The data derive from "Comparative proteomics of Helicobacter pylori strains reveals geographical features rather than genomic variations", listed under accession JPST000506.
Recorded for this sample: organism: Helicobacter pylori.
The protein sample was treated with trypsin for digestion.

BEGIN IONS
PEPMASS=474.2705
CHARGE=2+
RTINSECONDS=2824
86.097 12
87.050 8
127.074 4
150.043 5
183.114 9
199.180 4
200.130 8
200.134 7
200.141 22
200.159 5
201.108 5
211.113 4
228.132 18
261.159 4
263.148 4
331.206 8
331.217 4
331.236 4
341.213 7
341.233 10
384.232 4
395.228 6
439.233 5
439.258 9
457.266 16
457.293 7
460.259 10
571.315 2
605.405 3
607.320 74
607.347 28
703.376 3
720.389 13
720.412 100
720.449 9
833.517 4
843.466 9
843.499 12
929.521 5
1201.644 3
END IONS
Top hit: NLLFEGVR (0.99)
Modifications: none; Formula: C43H70N12O12; Cleavages seen: 5 of 7; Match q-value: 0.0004; Protein: Chaperonin GroEL (groEL, P42383); Taxon: Helicobacter pylori; Order not shown by the fragments: G6-R8
Matched peaks: immonium L/I at 86.10; a2+ at 200.14; b2-NH3+ at 211.11; b2+ at 228.13; int LF at 261.16; y3+ at 331.21; b3+ at 341.21; y4+ at 460.26; y5+ at 607.32; y6-NH3+ at 703.38; y6+ at 720.41; y7+ at 833.52